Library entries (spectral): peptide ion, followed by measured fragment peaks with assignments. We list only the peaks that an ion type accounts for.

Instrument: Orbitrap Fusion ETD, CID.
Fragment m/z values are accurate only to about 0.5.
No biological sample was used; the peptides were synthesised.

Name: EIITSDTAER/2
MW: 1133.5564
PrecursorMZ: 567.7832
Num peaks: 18
215.0 17 a2
243.1 49 b2
356.1 16 b3
439.2 8 b4-H2O
446.8 15 y8^2+
457.2 11 b4
476.3 9 y4
503.4 10 y9^2+
526.3 6 b5-H2O
558.6 99 parent-H2O^2+
591.2 12 y5
678.3 29 y6
679.3 5 y6 13C
779.3 59 y7
780.3 10 y7 13C
892.3 100 y8
893.3 22 y8 13C
960.3 4 b9
Probability: 0.99

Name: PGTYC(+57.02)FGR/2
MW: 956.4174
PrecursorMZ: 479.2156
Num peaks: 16
155.0 2 b2
256.0 3 b3
379.1 6 y3
391.1 2 a4
393.3 12 y6-H2O^2+
401.1 2 b4-H2O
419.2 2 b4
470.2 100 parent-H2O^2+
539.2 12 y4
540.1 3 y4 13C
702.2 10 y5
703.2 3 y5 13C
803.2 10 y6
804.2 3 y6 13C
860.3 12 y7
861.3 4 y7 13C
Probability: 0.95

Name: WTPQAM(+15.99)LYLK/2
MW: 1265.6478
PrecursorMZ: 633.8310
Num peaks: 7
271.0 2 b2-NH3
288.0 7 b2
490.3 100 y8^2+
624.6 21 parent-H2O^2+
754.4 2 y6
979.4 35 y8
980.4 9 y8 13C
Probability: 0.99